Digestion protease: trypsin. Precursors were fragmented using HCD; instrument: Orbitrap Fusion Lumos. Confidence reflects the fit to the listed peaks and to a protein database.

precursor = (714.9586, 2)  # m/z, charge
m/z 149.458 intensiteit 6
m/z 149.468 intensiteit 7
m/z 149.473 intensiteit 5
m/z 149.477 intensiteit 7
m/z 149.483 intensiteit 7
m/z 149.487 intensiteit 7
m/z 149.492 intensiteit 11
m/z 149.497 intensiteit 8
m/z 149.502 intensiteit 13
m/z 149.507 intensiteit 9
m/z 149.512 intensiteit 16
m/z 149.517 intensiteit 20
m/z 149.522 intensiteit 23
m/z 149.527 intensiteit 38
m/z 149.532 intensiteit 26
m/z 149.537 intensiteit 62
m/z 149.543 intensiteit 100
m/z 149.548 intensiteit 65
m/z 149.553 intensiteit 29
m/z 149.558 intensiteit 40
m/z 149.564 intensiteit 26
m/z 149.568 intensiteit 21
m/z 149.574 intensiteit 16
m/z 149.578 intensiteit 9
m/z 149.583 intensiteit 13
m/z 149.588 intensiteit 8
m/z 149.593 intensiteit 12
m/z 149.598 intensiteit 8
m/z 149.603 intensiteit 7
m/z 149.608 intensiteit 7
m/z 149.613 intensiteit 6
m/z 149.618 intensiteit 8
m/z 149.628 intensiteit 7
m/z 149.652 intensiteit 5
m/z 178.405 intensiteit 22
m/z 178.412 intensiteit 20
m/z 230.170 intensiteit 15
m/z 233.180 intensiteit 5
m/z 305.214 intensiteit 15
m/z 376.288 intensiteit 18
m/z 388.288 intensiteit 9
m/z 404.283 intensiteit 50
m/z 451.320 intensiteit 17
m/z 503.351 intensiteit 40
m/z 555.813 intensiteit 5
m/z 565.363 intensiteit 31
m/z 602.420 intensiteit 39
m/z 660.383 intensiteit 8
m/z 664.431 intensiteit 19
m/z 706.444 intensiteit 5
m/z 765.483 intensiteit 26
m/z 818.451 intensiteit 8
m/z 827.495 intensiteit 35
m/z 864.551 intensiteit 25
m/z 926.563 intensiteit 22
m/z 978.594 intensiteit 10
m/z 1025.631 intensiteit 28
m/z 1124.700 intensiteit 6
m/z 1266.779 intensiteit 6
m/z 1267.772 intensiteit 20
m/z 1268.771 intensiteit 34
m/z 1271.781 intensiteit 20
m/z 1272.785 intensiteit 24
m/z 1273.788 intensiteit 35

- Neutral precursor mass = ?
  The value is 1427.903 Da, the product of (m/z − 1.00728) and 2.

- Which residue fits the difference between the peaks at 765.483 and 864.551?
  The spacing comes out at 99.068. That corresponds to valine (V), residue mass 99.068.

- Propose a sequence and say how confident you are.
  (tmtpro)-VVVYVNK(tmtpro) (almost certain)

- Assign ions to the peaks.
  305.214	intact tag
376.288	a1
404.283	b1
451.320	y1
503.351	b2
565.363	y2
602.420	b3
664.431	y3
706.444	p-NH3^2
765.483	b4
827.495	y4
864.551	b5
926.563	y5
978.594	b6
1025.631	y6

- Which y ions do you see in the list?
  y1, y2, y3, y4, y5 and y6.